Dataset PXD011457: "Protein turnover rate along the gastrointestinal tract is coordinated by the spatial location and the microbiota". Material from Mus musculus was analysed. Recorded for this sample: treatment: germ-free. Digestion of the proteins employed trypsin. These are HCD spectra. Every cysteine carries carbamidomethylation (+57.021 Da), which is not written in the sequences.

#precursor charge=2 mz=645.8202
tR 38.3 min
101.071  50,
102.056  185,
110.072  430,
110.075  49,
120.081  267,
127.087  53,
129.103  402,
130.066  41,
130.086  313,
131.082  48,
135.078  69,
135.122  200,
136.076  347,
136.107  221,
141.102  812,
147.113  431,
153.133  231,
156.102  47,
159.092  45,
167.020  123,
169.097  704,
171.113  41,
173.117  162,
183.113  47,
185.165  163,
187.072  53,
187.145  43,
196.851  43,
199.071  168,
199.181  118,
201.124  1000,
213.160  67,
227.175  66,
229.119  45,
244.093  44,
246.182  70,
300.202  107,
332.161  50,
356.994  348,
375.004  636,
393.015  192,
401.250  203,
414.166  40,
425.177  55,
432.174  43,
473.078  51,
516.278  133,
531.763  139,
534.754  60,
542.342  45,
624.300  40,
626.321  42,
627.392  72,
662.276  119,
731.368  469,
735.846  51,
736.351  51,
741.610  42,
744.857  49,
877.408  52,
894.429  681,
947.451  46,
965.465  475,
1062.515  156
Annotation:
153.133 → y1 +K(+6.02)
300.202 → y2 +F
401.250 → y3 +T
516.278 → y4 +D
731.368 → y6 +SQ
894.429 → y7 +Y
965.465 → y8 +A
1062.515 → y9 +P
531.763 → y9^2+
229.119 → b2 +DI
135.122 → y1-H2O
136.107 → y1-NH3
626.321 → y5-H2O
877.408 → y7-NH3
947.451 → y8-H2O
201.124 → a2
332.161 → internal-PAY
432.174 → internal-SQDT
662.276 → internal-PAYSQD
101.071 → immonium Q
120.081 → immonium F
136.076 → immonium Y
Proposed peptide: DIPAYSQDTFK(+6.02) - 0.99
Modified residues: a heavy SILAC label on K11
Monoisotopic mass: 1289.6235 Da
Error: +1.8 ppm
Matched intensity: 44%
Cleavages seen: 8 of 10
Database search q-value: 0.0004
Measured neutral mass: 1289.626 Da
Order not shown by the fragments: D1-I2, S6-Q7